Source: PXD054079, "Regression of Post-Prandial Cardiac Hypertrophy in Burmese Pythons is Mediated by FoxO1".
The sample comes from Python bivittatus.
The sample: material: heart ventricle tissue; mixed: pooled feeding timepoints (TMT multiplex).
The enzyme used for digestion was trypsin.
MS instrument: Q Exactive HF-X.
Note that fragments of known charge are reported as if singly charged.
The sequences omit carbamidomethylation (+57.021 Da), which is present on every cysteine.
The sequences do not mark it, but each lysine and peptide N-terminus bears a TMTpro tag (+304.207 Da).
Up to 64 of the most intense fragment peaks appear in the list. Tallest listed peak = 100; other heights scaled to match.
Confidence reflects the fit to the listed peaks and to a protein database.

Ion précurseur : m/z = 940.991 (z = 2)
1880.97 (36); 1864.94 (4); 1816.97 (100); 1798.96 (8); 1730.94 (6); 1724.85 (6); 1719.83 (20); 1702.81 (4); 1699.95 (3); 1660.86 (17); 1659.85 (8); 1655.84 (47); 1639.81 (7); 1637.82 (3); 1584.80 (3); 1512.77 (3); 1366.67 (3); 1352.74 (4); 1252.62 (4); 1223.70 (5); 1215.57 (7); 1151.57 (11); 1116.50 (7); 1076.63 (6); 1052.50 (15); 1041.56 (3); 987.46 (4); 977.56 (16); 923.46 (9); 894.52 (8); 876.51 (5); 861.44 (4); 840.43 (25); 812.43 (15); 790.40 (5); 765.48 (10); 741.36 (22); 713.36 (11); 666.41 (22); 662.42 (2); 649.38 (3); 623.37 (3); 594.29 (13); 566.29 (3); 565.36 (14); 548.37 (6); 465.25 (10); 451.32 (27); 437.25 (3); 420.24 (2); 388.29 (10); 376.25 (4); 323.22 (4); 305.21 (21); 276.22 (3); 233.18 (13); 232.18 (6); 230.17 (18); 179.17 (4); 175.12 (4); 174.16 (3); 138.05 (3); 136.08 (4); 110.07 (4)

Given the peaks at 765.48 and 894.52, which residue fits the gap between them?
The observed gap, 129.04, agrees with the residue mass of glutamate (E), 129.04.

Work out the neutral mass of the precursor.
1879.967 Da, i.e. (m/z − 1.00728) × 2.

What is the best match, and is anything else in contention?
- CEFVM(+15.99)EVTNK, 99%

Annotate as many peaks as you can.
305.21 tag ion, 437.25 a1, 451.32 y1, 465.25 b1, 565.36 y2, 566.29 a2, 594.29 b2, 649.38 y3-NH3, 666.41 y3, 713.36 a3, 741.36 b3, 765.48 y4, 812.43 a4, 840.43 b4, 876.51 y5-H2O, 894.52 y5, 923.46 b5-CH4SO, 977.56 y6-CH4SO, 987.46 b5, 1041.56 y6, 1052.50 b6-CH4SO, 1076.63 y7-CH4SO, 1116.50 b6, 1151.57 b7-CH4SO, 1215.57 b7, 1223.70 y8-CH4SO, 1252.62 b8-CH4SO, 1352.74 y9-CH4SO, 1366.67 b9-CH4SO, 1880.97 precursor